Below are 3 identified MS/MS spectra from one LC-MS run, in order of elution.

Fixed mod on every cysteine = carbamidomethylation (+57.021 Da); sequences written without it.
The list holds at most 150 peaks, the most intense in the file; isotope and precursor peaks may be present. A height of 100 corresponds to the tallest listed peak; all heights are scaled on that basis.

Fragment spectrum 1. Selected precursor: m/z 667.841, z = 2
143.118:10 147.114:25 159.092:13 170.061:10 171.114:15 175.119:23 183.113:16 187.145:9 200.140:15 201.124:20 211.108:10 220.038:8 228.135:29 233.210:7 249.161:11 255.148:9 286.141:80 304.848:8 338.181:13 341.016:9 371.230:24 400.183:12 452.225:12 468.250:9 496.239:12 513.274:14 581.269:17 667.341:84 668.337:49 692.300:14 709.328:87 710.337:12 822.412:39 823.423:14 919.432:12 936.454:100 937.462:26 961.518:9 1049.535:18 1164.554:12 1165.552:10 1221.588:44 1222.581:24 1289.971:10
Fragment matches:
a2 143.118
b2 171.114
y1 175.119
int IN-CO 200.140
int IN 228.135
b3 286.141
y2 338.181
int GDIN 400.183
y3 452.225
b5-NH3 496.239
b5 513.274
y4 581.269
y5-NH3 692.300
y5 709.328
y5 isotope 710.337
y6 822.412
y7-NH3 919.432
y7 936.454
y7 isotope 937.462
y8 1049.535
y10 1221.588
Putative IDs:
1. IGDINIQENYR: secure
Mods: none; Molecular formula: C57H91N17O20; Intensity explained: 60%; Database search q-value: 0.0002

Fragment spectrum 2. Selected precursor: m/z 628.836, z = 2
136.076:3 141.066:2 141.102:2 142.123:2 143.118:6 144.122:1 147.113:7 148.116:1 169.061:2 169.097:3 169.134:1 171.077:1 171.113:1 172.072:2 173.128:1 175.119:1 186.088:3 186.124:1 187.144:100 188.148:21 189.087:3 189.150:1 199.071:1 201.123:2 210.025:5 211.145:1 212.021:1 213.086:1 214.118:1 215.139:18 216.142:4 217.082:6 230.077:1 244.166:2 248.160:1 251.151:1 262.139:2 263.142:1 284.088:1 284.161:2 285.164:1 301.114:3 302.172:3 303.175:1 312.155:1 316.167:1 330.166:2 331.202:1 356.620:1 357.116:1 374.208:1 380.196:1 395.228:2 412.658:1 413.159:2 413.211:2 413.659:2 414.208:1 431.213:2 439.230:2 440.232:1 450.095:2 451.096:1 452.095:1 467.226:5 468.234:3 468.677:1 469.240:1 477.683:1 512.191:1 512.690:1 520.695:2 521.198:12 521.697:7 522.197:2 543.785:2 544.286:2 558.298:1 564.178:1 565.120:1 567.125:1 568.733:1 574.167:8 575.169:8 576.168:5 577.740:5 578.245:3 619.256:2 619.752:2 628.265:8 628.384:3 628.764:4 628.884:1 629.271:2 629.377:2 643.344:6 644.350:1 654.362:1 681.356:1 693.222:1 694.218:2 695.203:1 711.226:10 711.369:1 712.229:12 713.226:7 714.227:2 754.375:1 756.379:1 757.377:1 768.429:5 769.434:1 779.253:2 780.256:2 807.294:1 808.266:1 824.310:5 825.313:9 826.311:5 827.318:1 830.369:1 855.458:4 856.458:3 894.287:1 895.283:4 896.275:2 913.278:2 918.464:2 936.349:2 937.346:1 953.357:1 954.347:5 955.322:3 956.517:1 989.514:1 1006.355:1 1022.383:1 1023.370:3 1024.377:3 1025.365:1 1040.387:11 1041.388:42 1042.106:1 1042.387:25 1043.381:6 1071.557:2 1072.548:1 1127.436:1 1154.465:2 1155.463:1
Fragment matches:
a2 143.118
a2 isotope 144.122
y1 147.113
y1 isotope 148.116
b2 171.113
y10++ 543.785
y10++ isotope 544.286
y6 643.344
y6 isotope 644.350
y7-NH3 754.375
y8 918.464
y9 989.514
Putative IDs:
1. GLPAFQPGENVK: probable
Mods: none; Molecular formula: C57H89N15O17; Intensity explained: 5%; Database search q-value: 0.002
Probably mixed in: ANDTSPLYFTK [z=2] - b2 186.088, y2 248.160, b3 301.114, y3 395.228, y4 558.298, y6 768.429, y8 956.517

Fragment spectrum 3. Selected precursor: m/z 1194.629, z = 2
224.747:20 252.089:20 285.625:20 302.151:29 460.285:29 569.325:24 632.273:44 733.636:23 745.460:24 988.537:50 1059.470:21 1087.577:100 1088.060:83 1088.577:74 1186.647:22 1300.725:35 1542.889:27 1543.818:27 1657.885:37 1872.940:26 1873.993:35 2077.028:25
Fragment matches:
int PGF 302.151
y4 460.285
y7 745.460
y9 988.537
y21++ 1087.577
y12 1300.725
y15 1657.885
y18 1872.940
y20 2077.028
Putative IDs:
1. LTPGFSGADLENVVNEATILATR: probable
Mods: none; Molecular formula: C104H170N28O36; Intensity explained: 45%; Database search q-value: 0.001

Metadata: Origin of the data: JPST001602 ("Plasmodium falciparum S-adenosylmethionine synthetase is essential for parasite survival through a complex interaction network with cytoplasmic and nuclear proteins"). The study characterises S-adenosylmethionine synthetase (PfSAMS) of Plasmodium falciparum with a conditional knockdown and proximity-dependent biotin identification (BioID). Parasite lines expressing PfSAMS fused to GFP-BirA were biotin-labelled, and biotinylated proteins from schizonts or gametocytes were enriched on streptavidin and compared with controls to define the PfSAMS interaction network. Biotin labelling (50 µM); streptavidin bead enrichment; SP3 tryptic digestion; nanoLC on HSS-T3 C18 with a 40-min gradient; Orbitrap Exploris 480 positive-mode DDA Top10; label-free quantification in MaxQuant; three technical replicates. Experimental condition: organism: Plasmodium falciparum; strain: NF54; extract: streptavidin pull-down of biotinylated proteins; method: nanoLC-MS/MS Orbitrap Exploris 480 DDA positive mode. The digest was prepared with trypsin. These are HCD spectra.